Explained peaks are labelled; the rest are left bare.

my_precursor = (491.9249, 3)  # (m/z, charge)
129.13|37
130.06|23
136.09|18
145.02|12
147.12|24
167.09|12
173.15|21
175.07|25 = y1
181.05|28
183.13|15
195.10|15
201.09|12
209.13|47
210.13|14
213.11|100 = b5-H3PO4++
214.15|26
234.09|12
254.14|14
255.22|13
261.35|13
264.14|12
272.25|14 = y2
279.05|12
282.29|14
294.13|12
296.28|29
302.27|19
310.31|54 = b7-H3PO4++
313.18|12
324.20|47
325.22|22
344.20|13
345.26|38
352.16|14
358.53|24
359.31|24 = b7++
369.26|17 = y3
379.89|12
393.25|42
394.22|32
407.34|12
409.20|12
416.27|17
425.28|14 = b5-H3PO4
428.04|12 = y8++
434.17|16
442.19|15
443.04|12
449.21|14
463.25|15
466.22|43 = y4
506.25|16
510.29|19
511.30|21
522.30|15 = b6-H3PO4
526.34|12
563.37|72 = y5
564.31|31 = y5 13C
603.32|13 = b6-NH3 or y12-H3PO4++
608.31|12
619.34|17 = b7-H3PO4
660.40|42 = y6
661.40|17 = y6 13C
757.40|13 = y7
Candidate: IGGKS[Phospho]PPPPPPPPR
Match confidence: 99%
Modifications: phosphorylation on S5
Error: -0.8 ppm
Bonds covered: 8 of 13
From protein: Sickle tail protein (Skt, A2AQ25)
Protein's organism: Mus musculus
Measured neutral mass: 1472.753 Da
Stretches of unproven order: I1-P6

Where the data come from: Species of origin: Mus musculus. Spectra from Orbitrap Fusion Lumos. The fragment scans are low resolution (about ±0.5 m/z).